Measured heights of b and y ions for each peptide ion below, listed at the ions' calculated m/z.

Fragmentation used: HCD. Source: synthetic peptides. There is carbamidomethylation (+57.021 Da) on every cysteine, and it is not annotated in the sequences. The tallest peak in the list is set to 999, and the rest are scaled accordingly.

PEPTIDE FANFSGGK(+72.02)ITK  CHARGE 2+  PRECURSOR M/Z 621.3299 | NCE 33
147.113=308 <y(1)>|219.113=397 <b(2)>|248.160=148 <y(2)>|
333.156=344 <b(3)>|361.245=124 <y(3)>|618.382=101 <y(5)>|
675.404=552 <y(6)>|762.436=999 <y(7)>|909.504=373 <y(8)>|
1023.547=430 <y(9)>|1094.584=149 <y(10)>

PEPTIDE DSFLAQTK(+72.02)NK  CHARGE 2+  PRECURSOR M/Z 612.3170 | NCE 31
147.113=344 <y(1)>|203.066=140 <b(2)>|261.156=500 <y(2)>|
345.693=12 <y(5)++>|350.135=339 <b(3)>|381.211=44 <y(6)++>|
437.753=4 <y(7)++>|461.272=96 <y(3)>|463.219=91 <b(4)>|
482.243=55 <b(8)++>|534.256=61 <b(5)>|539.264=12 <b(9)++>|
562.320=223 <y(4)>|662.314=24 <b(6)>|690.378=316 <y(5)>|
761.415=999 <y(6)>|874.499=337 <y(7)>|1021.568=70 <y(8)>|
1077.521=14 <b(9)>

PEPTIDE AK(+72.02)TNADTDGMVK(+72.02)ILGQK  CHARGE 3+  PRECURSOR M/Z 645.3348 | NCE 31
147.113=999 <y(1)>|244.129=45 <b(4)++>|272.160=752 <b(2)>|
275.171=80 <y(2)>|332.193=566 <y(3)>|373.208=187 <b(3)>|
379.742=145 <y(6)++>|429.276=122 <y(7)++>|445.277=451 <y(4)>|
473.709=30 <b(9)++>|487.251=48 <b(4)>|494.797=16 <y(8)++>|
558.288=181 <b(5)>|558.361=307 <y(5)>|588.764=33 <b(11)++>|
631.345=6 <y(11)++>|673.315=142 <b(6)>|758.477=437 <y(6)>|
774.363=102 <b(7)>|781.398=24 <y(14)++>|857.545=215 <y(7)>|
894.446=11 <b(16)++>|946.411=35 <b(9)>|988.586=15 <y(8)>|
1045.607=55 <y(9)>|1176.520=62 <b(11)>|1261.682=12 <y(11)>|
1376.636=3 <b(12)>

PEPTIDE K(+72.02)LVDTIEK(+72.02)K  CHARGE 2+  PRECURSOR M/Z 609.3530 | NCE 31
147.113=235 <y(1)>|295.181=5 <y(4)++>|314.207=634 <b(2)>|
347.229=444 <y(2)>|413.276=292 <b(3)>|476.271=283 <y(3)>|
528.303=44 <b(4)>|589.356=59 <y(4)>|629.350=18 <b(5)>|
690.403=238 <y(5)>|742.435=23 <b(6)>|805.430=523 <y(6)>|
871.477=29 <b(7)>|904.499=999 <y(7)>|1017.583=245 <y(8)>

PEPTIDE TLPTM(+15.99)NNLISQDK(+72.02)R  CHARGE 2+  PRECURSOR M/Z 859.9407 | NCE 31
175.119=432 <y(1)>|215.139=104 <b(2)>|375.235=527 <y(2)>|
490.262=211 <y(3)>|523.285=55 <y(8)++>|618.321=188 <y(4)>|
653.825=16 <y(10)++>|674.318=65 <b(6)>|704.348=23 <y(11)++>|
705.353=999 <y(5)>|752.875=746 <y(12)++>|788.361=51 <b(7)>|
809.417=66 <y(13)++>|818.437=905 <y(6)>|931.521=71 <y(7)>|
1159.607=250 <y(9)>|1229.620=10 <b(11)>|1306.642=20 <y(10)>|
1407.690=57 <y(11)>|1504.742=32 <y(12)>

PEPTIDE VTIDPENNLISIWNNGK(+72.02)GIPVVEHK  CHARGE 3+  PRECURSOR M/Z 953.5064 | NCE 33
147.113=72 <y(1)>|201.123=425 <b(2)>|284.172=215 <y(2)>|
314.207=25 <b(3)>|354.706=33 <y(6)++>|413.214=145 <y(3)>|
429.234=128 <b(4)>|512.283=146 <y(4)>|611.351=24 <y(5)>|
682.370=55 <y(12)++>|708.404=999 <y(6)>|769.373=26 <b(7)>|
775.410=50 <y(13)++>|821.488=55 <y(7)>|875.468=46 <y(15)++>|
878.509=317 <y(8)>|883.416=62 <b(8)>|932.010=23 <y(16)++>|
996.500=81 <b(9)>|1045.573=19 <y(18)++>|1078.625=78 <y(9)>|
1102.595=19 <y(19)++>|1109.584=52 <b(10)>|1135.647=150 <y(10)>|
1167.116=14 <y(20)++>|1215.642=122 <y(21)++>|1249.690=122 <y(11)>|
1363.733=159 <y(12)>|1549.812=215 <y(13)>|1662.896=47 <y(14)>|
1749.928=135 <y(15)>|1863.012=23 <y(16)>